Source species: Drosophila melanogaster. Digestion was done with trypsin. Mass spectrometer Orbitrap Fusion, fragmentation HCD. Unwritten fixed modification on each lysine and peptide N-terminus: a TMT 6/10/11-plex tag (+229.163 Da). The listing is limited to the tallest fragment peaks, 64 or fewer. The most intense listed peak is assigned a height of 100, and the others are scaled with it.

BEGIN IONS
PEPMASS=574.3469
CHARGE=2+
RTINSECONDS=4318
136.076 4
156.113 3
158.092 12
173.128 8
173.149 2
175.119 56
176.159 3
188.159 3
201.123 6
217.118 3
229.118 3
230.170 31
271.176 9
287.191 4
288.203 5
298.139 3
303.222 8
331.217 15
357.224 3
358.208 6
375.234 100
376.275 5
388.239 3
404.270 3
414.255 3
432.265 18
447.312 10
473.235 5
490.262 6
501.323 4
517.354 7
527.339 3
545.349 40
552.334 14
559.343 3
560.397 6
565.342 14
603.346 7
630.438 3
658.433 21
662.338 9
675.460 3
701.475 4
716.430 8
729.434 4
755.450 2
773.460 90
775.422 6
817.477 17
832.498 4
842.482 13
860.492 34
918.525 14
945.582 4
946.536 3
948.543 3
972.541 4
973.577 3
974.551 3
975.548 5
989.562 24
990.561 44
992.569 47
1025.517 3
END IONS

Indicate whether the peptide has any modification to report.
No, there is none to report.

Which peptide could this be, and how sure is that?
TTLLDSLR
How sure: firm, 99%

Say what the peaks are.
* 175.119 = y1 +R
* 288.203 = y2 +L
* 375.234 = y3 +S
* 490.262 = y4 +D
* 603.346 = y5 +L
* 716.430 = y6 +L
* 817.477 = y7 +T
* 331.217 = b1 +T
* 432.265 = b2 +T
* 545.349 = b3 +L
* 658.433 = b4 +L
* 773.460 = b5 +D
* 860.492 = b6 +S
* 973.577 = b7 +L
* 158.092 = y1-17
* 271.176 = y2-17
* 357.224 = y3-18
* 358.208 = y3-17
* 473.235 = y4-17
* 414.255 = b2-18
* 527.339 = b3-18
* 755.450 = b5-18
* 842.482 = b6-18
* 303.222 = a1
* 404.270 = a2
* 517.354 = a3
* 630.438 = a4
* 832.498 = a6
* 945.582 = a7
* 565.342 = p-18^2
* 173.128 = int SL-28
* 201.123 = int SL
* 229.118 = int LD
* 230.170 = tag ion
Looks chimeric with: MATELYSHLAK, charge 3, m/z 574.66; its peaks: y1 376.275, y2 447.312, y3 560.397, b4 662.338, b5 775.422, b7 1025.517